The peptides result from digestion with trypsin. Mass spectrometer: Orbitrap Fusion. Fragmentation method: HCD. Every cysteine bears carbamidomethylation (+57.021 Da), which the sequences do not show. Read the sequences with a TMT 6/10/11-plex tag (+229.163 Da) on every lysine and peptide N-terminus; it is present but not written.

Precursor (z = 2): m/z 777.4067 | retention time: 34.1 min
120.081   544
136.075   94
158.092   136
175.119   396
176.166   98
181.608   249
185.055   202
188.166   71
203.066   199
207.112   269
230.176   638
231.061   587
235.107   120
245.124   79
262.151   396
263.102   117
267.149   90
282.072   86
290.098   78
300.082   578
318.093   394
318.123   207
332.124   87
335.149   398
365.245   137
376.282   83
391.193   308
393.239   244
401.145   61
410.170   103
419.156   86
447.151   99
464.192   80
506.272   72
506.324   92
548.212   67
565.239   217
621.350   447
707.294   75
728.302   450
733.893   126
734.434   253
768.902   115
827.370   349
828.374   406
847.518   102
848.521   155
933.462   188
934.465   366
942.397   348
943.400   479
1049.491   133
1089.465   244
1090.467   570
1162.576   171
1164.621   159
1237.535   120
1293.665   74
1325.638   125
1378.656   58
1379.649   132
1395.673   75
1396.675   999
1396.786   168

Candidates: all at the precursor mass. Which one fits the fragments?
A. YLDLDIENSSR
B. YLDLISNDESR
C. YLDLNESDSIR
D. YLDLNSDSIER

Select B (YLDLISNDESR).

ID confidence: 0.99
Labelled peaks: Imm-Y 136.075, y1-NH3 158.092, y1 175.119, y2-NH3 245.124, y2 262.151, a1 365.245, y3 391.193, b1 393.239, b2 506.324, b3 621.350, y6 707.294, b4 734.434, precursor-NH3++ 768.902, b5 847.518, y8 933.462